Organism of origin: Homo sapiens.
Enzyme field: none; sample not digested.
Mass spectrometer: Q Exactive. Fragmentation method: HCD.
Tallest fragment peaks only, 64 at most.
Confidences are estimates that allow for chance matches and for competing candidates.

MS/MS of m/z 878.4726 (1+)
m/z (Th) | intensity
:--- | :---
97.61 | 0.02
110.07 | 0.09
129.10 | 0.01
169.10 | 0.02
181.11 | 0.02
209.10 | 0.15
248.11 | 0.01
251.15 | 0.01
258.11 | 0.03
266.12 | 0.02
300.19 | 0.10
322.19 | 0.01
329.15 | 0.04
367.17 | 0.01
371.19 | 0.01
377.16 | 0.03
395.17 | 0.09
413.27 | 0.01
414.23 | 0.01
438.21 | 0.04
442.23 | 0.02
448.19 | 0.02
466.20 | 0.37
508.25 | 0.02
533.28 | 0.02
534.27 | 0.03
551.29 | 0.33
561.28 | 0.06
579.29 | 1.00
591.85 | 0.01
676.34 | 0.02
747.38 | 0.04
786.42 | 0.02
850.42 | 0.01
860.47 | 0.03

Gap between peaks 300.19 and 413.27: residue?
The spacing of 113.08 matches leucine or isoleucine (L/I), whose residue mass is 113.08.

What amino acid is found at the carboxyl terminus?
Leucine or isoleucine, L/I.

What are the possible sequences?
HAGEAIPAL (very high, 99%)

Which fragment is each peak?
110.07 [imm H]; 169.10 [int(PA)]; 181.11 [a2]; 209.10 [b2]; 258.11 [int(AGE)]; 266.12 [b3]; 300.19 [y3]; 329.15 [int(AGEA)]; 367.17 [a4]; 371.19 [int(GEAI)]; 377.16 [b4-H2O]; 395.17 [b4]; 413.27 [y4]; 438.21 [a5]; 448.19 [b5-H2O]; 466.20 [b5]; 551.29 [a6]; 561.28 [b6-H2O]; 579.29 [b6]; 676.34 [b7]; 747.38 [b8]; 860.47 [parent-H2O]

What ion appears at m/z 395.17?
m/z 395.17: b4, the first 4 residues (HAGE), charge 1+.